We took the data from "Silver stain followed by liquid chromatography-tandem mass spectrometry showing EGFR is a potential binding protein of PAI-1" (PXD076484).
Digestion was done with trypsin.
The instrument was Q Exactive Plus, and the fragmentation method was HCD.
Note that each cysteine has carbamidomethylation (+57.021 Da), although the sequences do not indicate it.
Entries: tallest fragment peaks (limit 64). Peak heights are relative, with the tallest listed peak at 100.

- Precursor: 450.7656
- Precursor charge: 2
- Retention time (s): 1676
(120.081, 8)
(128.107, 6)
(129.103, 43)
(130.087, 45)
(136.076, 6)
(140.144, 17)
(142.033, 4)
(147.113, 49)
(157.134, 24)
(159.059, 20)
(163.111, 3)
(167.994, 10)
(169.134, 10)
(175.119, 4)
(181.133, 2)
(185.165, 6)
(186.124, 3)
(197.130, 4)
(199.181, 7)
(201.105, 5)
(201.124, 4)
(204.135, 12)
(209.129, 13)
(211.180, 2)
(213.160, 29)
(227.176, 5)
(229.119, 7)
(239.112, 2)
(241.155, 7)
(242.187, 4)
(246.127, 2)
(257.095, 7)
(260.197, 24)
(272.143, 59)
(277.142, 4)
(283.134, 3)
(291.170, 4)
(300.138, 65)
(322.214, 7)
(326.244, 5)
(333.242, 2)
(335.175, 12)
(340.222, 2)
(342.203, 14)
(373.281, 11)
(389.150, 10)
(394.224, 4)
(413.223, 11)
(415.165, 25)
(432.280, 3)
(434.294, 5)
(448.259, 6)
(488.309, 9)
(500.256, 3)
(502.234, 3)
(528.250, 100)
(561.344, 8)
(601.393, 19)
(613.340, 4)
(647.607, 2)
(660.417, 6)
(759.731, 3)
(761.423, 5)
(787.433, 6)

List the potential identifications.
[Delta:H(2)C(2)]-ICLDILK (prob. 0.90)

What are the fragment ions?
mz,ion
129.103,y1-H2O+
130.087,y1-NH3+
147.113,y1+
199.181,internal-IL-CO
201.124,internal-LD-CO
227.176,internal-IL
229.119,internal-LD
242.187,y2-H2O+
260.197,y2+
272.143,a2+
300.138,b2+
342.203,internal-LDI
373.281,y3+
389.150,internal-CLD
413.223,b3+
488.309,y4+
500.256,a4+
502.234,internal-CLDI
528.250,b4+
601.393,y5+
761.423,y6+

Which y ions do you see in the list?
y1, y2, y3, y4, y5 and y6.

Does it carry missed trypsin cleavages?
Missed sites: 0.

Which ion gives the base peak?
m/z 528.250 is labelled b4+, which refers to the first 4 residues (ICLD), charge 1+.

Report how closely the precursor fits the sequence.
The m/z should be 450.7648 in theory, so the error is +1.8 ppm.